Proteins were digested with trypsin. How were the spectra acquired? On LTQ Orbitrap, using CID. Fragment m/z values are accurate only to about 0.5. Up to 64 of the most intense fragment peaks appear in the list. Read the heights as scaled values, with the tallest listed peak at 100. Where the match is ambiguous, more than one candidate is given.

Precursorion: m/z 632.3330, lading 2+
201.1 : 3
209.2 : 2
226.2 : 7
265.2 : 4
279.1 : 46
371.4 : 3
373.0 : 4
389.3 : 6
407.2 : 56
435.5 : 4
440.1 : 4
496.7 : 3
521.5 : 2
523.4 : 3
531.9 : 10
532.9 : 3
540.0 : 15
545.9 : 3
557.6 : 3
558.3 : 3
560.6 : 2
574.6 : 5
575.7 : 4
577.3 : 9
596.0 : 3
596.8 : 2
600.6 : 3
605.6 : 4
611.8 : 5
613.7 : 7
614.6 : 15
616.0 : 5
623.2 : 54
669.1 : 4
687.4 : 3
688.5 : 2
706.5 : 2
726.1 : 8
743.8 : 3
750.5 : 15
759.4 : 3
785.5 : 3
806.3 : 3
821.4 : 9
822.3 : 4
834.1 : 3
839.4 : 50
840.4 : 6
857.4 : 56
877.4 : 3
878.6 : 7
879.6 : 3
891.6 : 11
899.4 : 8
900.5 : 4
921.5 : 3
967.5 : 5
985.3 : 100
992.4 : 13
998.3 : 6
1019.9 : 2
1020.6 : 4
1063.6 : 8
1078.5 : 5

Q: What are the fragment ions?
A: 201.1 -> b2 | 279.1 -> y2 | 407.2 -> y3 | 496.7 -> y9++ | 558.3 -> b6 | 577.3 -> y5 | 623.2 -> parent-H2O++ | 687.4 -> b7 | 839.4 -> b9-H2O | 857.4 -> b9 | 891.6 -> y8 | 967.5 -> b10-H2O | 985.3 -> b10 | 992.4 -> y9 | 1063.6 -> y10

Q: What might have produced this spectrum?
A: LSATGQEGIKPY, 99%

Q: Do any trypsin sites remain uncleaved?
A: No missed cleavages.